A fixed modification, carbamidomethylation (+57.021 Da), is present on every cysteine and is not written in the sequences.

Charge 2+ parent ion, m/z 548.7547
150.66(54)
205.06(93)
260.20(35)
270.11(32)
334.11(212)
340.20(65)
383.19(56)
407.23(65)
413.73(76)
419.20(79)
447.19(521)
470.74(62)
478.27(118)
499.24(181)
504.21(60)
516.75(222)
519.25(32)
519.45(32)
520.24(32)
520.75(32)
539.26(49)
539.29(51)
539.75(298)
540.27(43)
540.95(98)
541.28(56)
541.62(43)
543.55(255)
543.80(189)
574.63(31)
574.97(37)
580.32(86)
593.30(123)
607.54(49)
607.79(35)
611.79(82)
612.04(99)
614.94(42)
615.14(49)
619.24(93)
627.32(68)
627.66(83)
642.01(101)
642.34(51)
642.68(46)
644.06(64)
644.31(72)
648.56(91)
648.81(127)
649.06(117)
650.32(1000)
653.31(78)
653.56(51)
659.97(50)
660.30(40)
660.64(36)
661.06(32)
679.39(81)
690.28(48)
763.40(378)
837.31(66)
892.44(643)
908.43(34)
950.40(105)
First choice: GM[+15.9949]ELGDAM[+15.9949]LK, probability 99%
Modified residues: oxidation on M2 and oxidation on M8
Elemental formula: C44H77N11O17S2
Theoretical neutral mass: 1095.4940 Da
Error: +0.7 ppm
Share of listed intensity explained: 59%
Backbone bonds with an ion: 9 of 9
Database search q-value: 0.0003
Measured neutral mass: 1095.495 Da
What each peak is: 205.06 = b2; 260.20 = y2; 270.11 = b3-CH4SO; 334.11 = b3; 383.19 = b4-CH4SO; 407.23 = y3; 419.20 = a4; 447.19 = b4; 478.27 = y4; 504.21 = b5; 516.75 = precursor-CH4SO++; 520.24 = y9++; 520.75 = y9++ isotope; 539.75 = precursor-H2O++; 593.30 = y5; 619.24 = b6; 650.32 = y6; 690.28 = b7; 763.40 = y7; 837.31 = b8; 892.44 = y8; 950.40 = b9

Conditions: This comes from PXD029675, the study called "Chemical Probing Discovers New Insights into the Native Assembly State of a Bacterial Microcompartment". The biological source of the sample is Salmonella enterica subsp. enterica serovar Typhimurium str. LT2. The sample: strain: LT2; treatment: DSSO cross-linker. Proteolysis: trypsin. Spectra from Orbitrap Fusion Lumos, fragmentation method CID.